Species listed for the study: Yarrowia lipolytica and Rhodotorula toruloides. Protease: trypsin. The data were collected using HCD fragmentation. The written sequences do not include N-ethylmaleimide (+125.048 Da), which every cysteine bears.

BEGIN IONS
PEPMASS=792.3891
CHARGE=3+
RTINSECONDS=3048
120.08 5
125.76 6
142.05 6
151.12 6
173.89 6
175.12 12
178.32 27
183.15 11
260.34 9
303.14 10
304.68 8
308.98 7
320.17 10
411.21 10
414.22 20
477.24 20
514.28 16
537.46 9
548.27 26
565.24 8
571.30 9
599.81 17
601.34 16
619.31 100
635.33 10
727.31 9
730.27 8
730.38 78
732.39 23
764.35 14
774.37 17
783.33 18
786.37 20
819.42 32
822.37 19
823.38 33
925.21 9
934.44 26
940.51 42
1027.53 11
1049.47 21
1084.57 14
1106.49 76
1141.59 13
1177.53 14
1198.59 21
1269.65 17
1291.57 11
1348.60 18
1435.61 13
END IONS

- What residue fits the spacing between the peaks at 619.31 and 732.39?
  The gap is 113.08, which matches leucine or isoleucine (L/I), residue mass 113.08.

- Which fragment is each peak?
  y6 = 619.31, b6 = 730.38, y11 = 1106.49, b8 = 940.51, y18++ = 823.38, y8 = 819.42, y5 = 548.27, y9 = 934.44, y7 = 732.39, y10 = 1049.47, b12 = 1198.59, y4 = 477.24, b7++ = 414.22, p-H2O+++ = 786.37, b17++ = 822.37, y15 = 1348.60, b12++ = 599.81, b13 = 1269.65, b9++ = 514.28, b5 = 601.34, b10 = 1084.57, y12 = 1177.53, y16 = 1435.61, b11 = 1141.59, y1 = 175.12, b9 = 1027.53, y14 = 1291.57, b13++ = 635.33, b2-NH3 = 303.14, b2 = 320.17, b11++ = 571.30

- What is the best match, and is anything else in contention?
  YRPALEPLSGGGAGDDSIAANTSR (0.99)